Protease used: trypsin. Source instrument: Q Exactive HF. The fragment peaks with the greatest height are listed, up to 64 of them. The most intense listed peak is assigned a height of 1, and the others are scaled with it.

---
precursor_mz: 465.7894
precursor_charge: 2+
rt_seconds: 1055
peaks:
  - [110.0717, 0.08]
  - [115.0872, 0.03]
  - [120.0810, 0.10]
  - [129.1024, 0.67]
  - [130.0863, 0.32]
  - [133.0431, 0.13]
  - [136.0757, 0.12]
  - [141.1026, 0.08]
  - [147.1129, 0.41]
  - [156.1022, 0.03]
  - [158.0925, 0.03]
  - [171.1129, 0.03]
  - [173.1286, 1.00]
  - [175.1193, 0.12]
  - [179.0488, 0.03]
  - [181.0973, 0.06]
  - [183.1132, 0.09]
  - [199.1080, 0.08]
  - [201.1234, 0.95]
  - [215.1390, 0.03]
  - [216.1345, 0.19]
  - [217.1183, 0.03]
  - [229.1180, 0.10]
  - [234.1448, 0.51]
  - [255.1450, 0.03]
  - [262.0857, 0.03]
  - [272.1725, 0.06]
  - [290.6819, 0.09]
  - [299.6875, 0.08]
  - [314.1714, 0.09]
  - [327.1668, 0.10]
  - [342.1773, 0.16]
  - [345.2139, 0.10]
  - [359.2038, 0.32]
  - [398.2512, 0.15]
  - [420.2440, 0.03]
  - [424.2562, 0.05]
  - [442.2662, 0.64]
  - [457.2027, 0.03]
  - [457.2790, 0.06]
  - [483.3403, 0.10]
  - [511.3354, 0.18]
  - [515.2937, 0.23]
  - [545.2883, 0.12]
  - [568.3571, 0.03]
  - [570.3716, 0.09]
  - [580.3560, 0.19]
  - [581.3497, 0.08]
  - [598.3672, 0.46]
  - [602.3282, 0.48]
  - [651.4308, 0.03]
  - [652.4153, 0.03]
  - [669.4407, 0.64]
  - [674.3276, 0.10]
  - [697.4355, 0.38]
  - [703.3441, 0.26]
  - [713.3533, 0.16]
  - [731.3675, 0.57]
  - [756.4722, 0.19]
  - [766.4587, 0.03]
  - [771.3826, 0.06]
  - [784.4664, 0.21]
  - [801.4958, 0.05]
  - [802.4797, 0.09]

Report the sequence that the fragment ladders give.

Neutral mass 929.564 Da (precursor m/z 465.7894, 2+).

y-ion series, C-terminus onward, starting at 19.018 (water plus a proton):
y1 147.1129: +128.0951 = K
y2 234.1448: +87.0319 = S
y? 420.2440: +186.0992 = a gap (could be W, or S + V, in either order)
End of the y ladder to MH+: 510.33 = residues left unassigned

b ladder from the N-terminus, baseline proton = 1.007:
b? 398.2512: +397.2439 = residues left unassigned
b? 511.3354: +113.0842 = L/I
b? 598.3672: +87.0318 = S
b? 697.4355: +99.0683 = V
b? 784.4664: +87.0309 = S
MH+ less water exceeds the last b ion by 128.09, corresponding to K

Sequence with mass gaps: [397.2439 Da]LSVSK. I and L are not distinguished.

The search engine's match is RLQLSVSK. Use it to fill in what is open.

397.2439: RLQ, 397.244 by calculation
Peptide mass: 929.566 Da (calculated).

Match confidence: confident
Fragment ions:
mz,ion
129.1024,y1-H2O
130.0863,y1-NH3
147.1129,y1
216.1345,y2-H2O
217.1183,y2-NH3
234.1448,y2
290.6819,b5-H2O++
299.6875,b5++
398.2512,b3
420.2440,y4
442.2662,internal LQLS
457.2790,p-NH3++
483.3403,a4
511.3354,b4
570.3716,a5
580.3560,b5-H2O
598.3672,b5
669.4407,a6
697.4355,b6
756.4722,a7
766.4587,b7-H2O
784.4664,b7